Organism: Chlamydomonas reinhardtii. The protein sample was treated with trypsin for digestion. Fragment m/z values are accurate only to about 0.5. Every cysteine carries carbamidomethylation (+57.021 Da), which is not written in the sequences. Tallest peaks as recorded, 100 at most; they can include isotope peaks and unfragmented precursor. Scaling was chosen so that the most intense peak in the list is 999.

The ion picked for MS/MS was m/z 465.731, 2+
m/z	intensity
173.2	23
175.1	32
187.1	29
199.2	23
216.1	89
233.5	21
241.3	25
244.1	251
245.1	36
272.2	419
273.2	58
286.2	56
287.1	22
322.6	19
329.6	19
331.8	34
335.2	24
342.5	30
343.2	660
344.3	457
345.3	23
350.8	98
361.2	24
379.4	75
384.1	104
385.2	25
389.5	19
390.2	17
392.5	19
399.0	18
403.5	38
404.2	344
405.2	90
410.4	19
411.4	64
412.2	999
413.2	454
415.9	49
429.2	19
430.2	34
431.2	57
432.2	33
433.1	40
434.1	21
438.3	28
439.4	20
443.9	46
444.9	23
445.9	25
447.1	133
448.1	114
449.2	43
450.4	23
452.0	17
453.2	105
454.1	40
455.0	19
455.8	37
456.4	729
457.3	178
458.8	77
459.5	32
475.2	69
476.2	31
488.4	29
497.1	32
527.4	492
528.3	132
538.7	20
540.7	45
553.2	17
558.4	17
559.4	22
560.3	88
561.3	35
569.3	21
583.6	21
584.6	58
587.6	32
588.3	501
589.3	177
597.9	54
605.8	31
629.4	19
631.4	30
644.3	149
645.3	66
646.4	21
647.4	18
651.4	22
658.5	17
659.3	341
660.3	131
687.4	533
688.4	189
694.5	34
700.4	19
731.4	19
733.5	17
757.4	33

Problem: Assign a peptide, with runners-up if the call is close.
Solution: {"GWCALAPR": "very strong, 99%"}

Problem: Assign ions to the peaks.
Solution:
* 175.1 = y1
* 216.1 = a2
* 244.1 = b2
* 272.2 = y2
* 343.2 = y3
* 404.2 = b3
* 405.2 = b3 isotope
* 456.4 = y4
* 457.3 = y4 isotope
* 475.2 = b4
* 527.4 = y5
* 528.3 = y5 isotope
* 560.3 = a5
* 588.3 = b5
* 589.3 = b5 isotope
* 659.3 = b6
* 660.3 = b6 isotope
* 687.4 = y6
* 688.4 = y6 isotope

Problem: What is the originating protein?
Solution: EGF-like domain-containing protein (CHLRE_04g211900v5, A0A2K3DU03), residues 206 to 213.

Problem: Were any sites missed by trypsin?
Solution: None.